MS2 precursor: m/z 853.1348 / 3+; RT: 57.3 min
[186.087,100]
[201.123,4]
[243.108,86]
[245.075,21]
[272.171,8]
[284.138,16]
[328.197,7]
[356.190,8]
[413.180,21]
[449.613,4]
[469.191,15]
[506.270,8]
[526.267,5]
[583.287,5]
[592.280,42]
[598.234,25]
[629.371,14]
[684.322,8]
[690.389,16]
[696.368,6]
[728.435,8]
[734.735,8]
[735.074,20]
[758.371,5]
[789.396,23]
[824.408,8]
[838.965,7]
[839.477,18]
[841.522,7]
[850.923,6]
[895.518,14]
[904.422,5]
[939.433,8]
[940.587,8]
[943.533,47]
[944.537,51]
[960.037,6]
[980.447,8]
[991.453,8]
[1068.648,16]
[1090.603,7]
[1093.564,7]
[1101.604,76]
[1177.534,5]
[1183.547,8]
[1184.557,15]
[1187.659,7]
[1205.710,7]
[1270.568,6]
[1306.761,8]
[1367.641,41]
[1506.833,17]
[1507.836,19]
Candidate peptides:
1. NAGLPWELGIAETHQVLVLNNLR (near certain)
Chemical formula: C115H185N33O33
Monoisotopic mass: 2556.3813 Da
Backbone bonds with an ion: 14 of 22
Ion assignments:
[186.087,100] "b2"
[201.123,4] "unassigned"
[243.108,86] "b3"
[245.075,21] "unassigned"
[272.171,8] "unassigned"
[284.138,16] "internal PW"
[328.197,7] "a4"
[356.190,8] "b4"
[413.180,21] "internal PWE"
[449.613,4] "unassigned"
[469.191,15] "unassigned"
[506.270,8] "unassigned"
[526.267,5] "internal LPWE"
[583.287,5] "internal PWELG"
[592.280,42] "unassigned"
[598.234,25] "unassigned"
[629.371,14] "y5"
[684.322,8] "unassigned"
[690.389,16] "unassigned"
[696.368,6] "internal PWELGI"
[728.435,8] "y6"
[734.735,8] "unassigned"
[735.074,20] "unassigned"
[758.371,5] "unassigned"
[789.396,23] "unassigned"
[824.408,8] "unassigned"
[838.965,7] "y15 2+"
[839.477,18] "unassigned"
[841.522,7] "y7"
[850.923,6] "unassigned"
[895.518,14] "y16 2+"
[904.422,5] "unassigned"
[939.433,8] "unassigned"
[940.587,8] "y8"
[943.533,47] "unassigned"
[944.537,51] "unassigned"
[960.037,6] "y17 2+"
[980.447,8] "unassigned"
[991.453,8] "unassigned"
[1068.648,16] "y9"
[1090.603,7] "unassigned"
[1093.564,7] "unassigned"
[1101.604,76] "y19 2+"
[1177.534,5] "unassigned"
[1183.547,8] "unassigned"
[1184.557,15] "unassigned"
[1187.659,7] "unassigned"
[1205.710,7] "y10"
[1270.568,6] "unassigned"
[1306.761,8] "y11"
[1367.641,41] "unassigned"
[1506.833,17] "y13"
[1507.836,19] "y13 isotope"
Likely co-fragmented peptide: IAYIENSMGLVPSPFDC(+57.02)YLVNR, charge 3, m/z 853.42; its peaks: 824.41 (y6); 939.43 (y7); 1183.55 (y9); 1367.64 (y11)

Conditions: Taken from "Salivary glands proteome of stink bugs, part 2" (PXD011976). The sample originates from Nezara viridula. Sample details: material: salivary glands; sex and stage: mature female; extract: soluble protein extract, trypsin digest. The sample was digested using trypsin. The mass spectrometer was Q Exactive Plus.